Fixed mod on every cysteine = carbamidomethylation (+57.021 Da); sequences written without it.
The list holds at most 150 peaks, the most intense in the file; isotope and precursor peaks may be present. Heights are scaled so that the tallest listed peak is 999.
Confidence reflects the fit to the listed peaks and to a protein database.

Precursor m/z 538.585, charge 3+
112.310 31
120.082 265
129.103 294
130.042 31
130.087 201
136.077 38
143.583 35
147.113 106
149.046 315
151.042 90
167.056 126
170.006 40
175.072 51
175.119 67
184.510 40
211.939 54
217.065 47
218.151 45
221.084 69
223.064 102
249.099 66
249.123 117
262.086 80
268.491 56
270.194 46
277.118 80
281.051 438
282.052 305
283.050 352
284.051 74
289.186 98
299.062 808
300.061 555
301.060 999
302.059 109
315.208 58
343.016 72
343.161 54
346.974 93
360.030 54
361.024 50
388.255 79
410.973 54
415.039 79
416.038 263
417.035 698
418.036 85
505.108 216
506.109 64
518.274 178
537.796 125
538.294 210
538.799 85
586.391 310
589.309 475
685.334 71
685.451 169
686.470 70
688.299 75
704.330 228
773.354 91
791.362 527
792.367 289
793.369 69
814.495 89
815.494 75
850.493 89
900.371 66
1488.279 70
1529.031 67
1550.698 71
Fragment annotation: imm(F) (120.08); y1 (175.12); a2 (249.12); b2 (277.12); y4 (518.27); y5 (589.31); y6 (704.33); y7-H2O (773.35); y7 (791.36); y7 isotope (792.37); y7 2nd isotope (793.37)
Hits:
1) FEATSTSVSDANTQR	90%
PTMs: none; Elemental formula: C65H104N20O28; Calculated monoisotopic mass: 1612.7329 Da; Matched intensity: 20%; Cleavages seen: 6 of 14; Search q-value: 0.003; Precursor neutral mass: 1612.733 Da; Order taken from the database: F1-E2, A3-V8, N12-Q14

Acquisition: Sample conditions: organism: Helicobacter pylori. Digestion enzyme: trypsin.